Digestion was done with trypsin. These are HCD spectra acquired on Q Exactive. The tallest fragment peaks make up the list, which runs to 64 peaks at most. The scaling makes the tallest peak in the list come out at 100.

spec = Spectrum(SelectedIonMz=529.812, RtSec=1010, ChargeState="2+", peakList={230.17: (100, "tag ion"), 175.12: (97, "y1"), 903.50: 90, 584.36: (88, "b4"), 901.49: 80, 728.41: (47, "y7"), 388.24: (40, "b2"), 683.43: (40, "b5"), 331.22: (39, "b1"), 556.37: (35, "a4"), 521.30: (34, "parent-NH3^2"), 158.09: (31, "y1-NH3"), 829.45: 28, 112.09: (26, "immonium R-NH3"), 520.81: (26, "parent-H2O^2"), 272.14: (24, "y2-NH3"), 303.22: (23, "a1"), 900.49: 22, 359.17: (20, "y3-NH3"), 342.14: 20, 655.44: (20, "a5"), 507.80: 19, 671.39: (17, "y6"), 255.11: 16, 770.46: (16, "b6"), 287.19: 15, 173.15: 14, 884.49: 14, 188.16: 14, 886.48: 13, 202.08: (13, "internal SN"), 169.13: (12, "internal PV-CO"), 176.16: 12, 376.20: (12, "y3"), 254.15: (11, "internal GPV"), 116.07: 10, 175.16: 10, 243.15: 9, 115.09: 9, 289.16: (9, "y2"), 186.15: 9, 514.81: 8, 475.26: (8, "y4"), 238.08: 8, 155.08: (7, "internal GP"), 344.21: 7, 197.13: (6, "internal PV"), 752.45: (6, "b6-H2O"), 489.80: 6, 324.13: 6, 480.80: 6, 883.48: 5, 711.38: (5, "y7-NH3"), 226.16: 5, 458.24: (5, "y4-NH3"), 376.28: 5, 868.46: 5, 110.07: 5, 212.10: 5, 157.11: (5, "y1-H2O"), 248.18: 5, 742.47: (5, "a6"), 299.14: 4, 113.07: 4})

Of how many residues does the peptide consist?
The peptide is 8 residues long.

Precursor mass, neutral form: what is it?
Using (m/z − 1.00728) × 2, the mass is 1057.609 Da.

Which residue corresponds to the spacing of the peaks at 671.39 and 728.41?
The spacing comes out at 57.02. That corresponds to glycine (G), residue mass 57.02.

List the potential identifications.
1. (+229.16)-TGPVVSNR - high, 99%